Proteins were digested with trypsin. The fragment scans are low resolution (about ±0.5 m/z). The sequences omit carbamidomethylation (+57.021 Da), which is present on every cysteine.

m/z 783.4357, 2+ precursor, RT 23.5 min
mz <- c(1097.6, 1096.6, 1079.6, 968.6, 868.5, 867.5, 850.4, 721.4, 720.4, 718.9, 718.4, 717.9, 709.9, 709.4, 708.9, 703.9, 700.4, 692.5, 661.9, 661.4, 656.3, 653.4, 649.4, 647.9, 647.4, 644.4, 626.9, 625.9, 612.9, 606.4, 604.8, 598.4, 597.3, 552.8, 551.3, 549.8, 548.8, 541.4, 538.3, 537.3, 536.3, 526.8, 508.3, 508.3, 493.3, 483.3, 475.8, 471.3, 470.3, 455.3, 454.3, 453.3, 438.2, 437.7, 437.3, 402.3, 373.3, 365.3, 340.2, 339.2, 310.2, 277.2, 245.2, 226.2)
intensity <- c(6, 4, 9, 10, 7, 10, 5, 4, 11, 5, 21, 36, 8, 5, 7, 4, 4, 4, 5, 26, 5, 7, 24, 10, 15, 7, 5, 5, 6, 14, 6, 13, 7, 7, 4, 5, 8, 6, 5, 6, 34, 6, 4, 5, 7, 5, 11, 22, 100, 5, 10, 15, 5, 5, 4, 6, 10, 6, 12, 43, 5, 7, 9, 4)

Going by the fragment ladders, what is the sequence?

The 2+ precursor ion, m/z 783.4357, has neutral mass 1564.857 Da.

y series, reading in from the C-terminus, initial value water plus a proton (19.018):
y2 245.2: +226.2 = possibly E + P, or L/I + L/I
y3 373.3: +128.1 = K/Q
y4 470.3: +97.0 = P
y5 598.4: +128.1 = K/Q
From the final y ion to the full peptide (MH+): 967.5 = unidentified residues

Beginning at a proton (1.007), read the b ions from the N-terminus:
b(n) 437.3: +436.3 = unidentified residues
b(n) 536.3: +99.0 = V
b(n) 649.4: +113.1 = L/I
b(n) 720.4: +71.0 = A
b(n) 867.5: +147.1 = F
b(n) 968.6: +101.1 = T
b(n) 1096.6: +128.0 = K/Q

These singly charged ions give only part of the sequence: [436.3 Da]VLAFT(K/Q)P(K/Q)[226.2 Da]. L stands for leucine or isoleucine, which have the same mass.

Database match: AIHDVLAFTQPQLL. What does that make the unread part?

436.3: AIHD, 436.207 by calculation
226.2: LL, 226.168 by calculation
Peptide mass: 1564.861 Da (calculated).

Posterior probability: 0.99
Marked peaks:
* 470.3 = y(4)
* 717.9 = b(13)^2+
* 536.3 = b(5)
* 661.4 = b(12)^2+
* 649.4 = b(6)
* 471.3 = y(4) 13C
* 453.3 = y(4)-NH3
* 598.4 = y(5)
* 720.4 = b(7)
* 867.5 = b(8)
* 968.6 = b(9)
* 373.3 = y(3)
* 1079.6 = b(10)-NH3
* 245.2 = y(2)
* 548.8 = b(10)^2+
* 868.5 = b(8) 13C
* 537.3 = b(5) 13C
* 508.3 = a(5)
* 692.5 = a(7)
* 721.4 = b(7) 13C
* 1096.6 = b(10)
* 437.3 = b(4)